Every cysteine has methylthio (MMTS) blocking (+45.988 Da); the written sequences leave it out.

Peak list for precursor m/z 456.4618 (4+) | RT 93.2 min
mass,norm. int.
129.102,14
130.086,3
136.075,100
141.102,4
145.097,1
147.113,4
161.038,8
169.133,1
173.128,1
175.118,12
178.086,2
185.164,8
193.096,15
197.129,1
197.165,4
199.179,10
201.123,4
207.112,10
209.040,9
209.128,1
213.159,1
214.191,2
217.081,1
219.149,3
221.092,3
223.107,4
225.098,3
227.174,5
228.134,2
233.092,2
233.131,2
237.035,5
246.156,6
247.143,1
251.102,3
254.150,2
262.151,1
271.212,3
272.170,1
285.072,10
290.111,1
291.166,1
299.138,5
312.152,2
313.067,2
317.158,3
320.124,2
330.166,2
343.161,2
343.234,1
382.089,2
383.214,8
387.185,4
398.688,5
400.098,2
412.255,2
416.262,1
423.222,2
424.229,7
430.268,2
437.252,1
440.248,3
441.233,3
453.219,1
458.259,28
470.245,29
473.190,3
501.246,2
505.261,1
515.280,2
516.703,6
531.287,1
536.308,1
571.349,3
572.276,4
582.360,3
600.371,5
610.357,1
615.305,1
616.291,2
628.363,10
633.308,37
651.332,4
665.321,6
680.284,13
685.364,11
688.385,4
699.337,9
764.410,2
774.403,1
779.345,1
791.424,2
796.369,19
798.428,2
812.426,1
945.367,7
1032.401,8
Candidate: KITDLGYSCYYSHAR
P(correct): 99%
Modifications: only the fixed ones; Formula: C80H119N21O24S2; Monoisotopic mass: 1821.8178 Da; Error: +0.1 ppm; Backbone bonds with an ion: 12 of 14; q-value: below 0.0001; Protein: ATP-dependent RNA helicase DHH1 (DHH1, P39517); Residues: 302-316; Protein's organism: Saccharomyces cerevisiae; Order not shown by the fragments: K1-T3
Identified fragments:
136.075	immonium Y
633.308	y5
470.245	y4
458.259	b4
796.369	y6
193.096	GY-CO internal
175.118	y1
628.363	b6
285.072	CY-CO internal
209.040	SC-CO internal
383.214	y3
1032.401	y8
945.367	y7
516.703	y8(2+)
246.156	y2
237.035	SC internal
600.371	a6
398.688	y6(2+)
223.107	YS-CO internal
387.185	TDLG internal
221.092	GY internal
473.190	y7(2+)
317.158	y5(2+)
440.248	b4-H2O
225.098	SH internal
441.233	b4-NH3
571.349	b5
251.102	YS internal
400.098	YSC internal
233.092	YS-H2O internal
330.166	ITD internal
382.089	YSC-H2O internal
214.191	a2
313.067	CY internal
312.152	ITD-H2O internal
791.424	b7
343.234	b3
774.403	b7-NH3
779.345	y6-NH3
217.081	TD internal
610.357	b6-H2O
453.219	y4-NH3

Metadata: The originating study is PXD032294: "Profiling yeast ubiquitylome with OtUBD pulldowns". Species: Saccharomyces cerevisiae. Conditions of this sample: material: whole cell lysate, affinity pulldown eluate; medium: YPD; time: mid-exponential phase. The protease used was trypsin. Measured on Q Exactive.